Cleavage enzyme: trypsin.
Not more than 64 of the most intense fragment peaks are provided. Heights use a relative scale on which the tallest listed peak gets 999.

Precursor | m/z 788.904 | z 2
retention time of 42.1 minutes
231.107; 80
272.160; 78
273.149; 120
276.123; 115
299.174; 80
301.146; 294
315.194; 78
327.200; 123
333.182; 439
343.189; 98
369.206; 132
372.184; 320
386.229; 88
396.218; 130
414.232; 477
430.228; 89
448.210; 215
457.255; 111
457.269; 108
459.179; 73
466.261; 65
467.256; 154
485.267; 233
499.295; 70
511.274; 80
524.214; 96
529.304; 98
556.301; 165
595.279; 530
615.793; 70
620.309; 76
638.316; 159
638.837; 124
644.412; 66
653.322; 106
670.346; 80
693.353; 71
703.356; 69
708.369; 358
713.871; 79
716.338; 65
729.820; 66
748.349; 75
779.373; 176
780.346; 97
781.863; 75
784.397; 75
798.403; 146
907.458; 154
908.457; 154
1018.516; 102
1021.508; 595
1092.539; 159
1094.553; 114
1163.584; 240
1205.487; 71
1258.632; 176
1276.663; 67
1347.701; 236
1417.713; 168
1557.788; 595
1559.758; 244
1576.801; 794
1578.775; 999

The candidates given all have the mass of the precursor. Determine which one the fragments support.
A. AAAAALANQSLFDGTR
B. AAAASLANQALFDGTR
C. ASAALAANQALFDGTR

Answer C: ASAALAANQALFDGTR.

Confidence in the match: confident
Assigned peaks:
301.146,b4
327.200,internal-AALA
333.182,y3
396.218,b5-H2O
414.232,b5
448.210,y4
467.256,b6-H2O
485.267,b6
556.301,b7
595.279,y5
638.837,y12^2
653.322,b8-NH3
670.346,b8
708.369,y6
798.403,b9
907.458,y8
908.457,y8 13C
1021.508,y9
1092.539,y10
1163.584,y11
1258.632,y12-H2O
1276.663,y12
1347.701,y13
1576.801,p